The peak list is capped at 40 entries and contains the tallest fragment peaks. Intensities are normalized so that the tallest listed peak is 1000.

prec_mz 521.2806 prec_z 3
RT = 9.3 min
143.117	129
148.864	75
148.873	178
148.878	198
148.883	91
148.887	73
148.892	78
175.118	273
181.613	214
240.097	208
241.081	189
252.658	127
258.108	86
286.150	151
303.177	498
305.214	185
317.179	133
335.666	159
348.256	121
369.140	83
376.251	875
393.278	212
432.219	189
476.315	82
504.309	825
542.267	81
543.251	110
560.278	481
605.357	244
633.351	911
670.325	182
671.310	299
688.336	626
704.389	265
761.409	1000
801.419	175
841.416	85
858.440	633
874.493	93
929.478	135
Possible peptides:
* [TMTpro]-AQEAGLQQEQR 99%
Molecular formula: C58[13C]7H109N19[15N]2O23
Precursor mass error: +1.2 ppm
Protein match: Zinc finger CCCH-type with G patch domain-containing protein (ZGPAT, Q8N5A5)
Protein positions: 510-520
Organism: Homo sapiens
Residues the ladder does not order: none
Fragment annotation:
y1	175.118
internal-QE-H2O	240.097
internal-QE	258.108
y2-NH3	286.150
y2	303.177
intact tag	305.214
y5-H2O^2	335.666
a1	348.256
b1	376.251
y3	432.219
a2	476.315
b2	504.309
y4-H2O	542.267
y4-NH3	543.251
y4	560.278
a3	605.357
b3	633.351
y5-H2O	670.325
y5-NH3	671.310
y5	688.336
b4	704.389
b5	761.409
y6	801.419
y7-NH3	841.416
y7	858.440
b6	874.493
y8	929.478

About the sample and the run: This sample is of Homo sapiens origin. Enzyme: trypsin. The instrument in this experiment was Orbitrap Eclipse; ions were fragmented by HCD.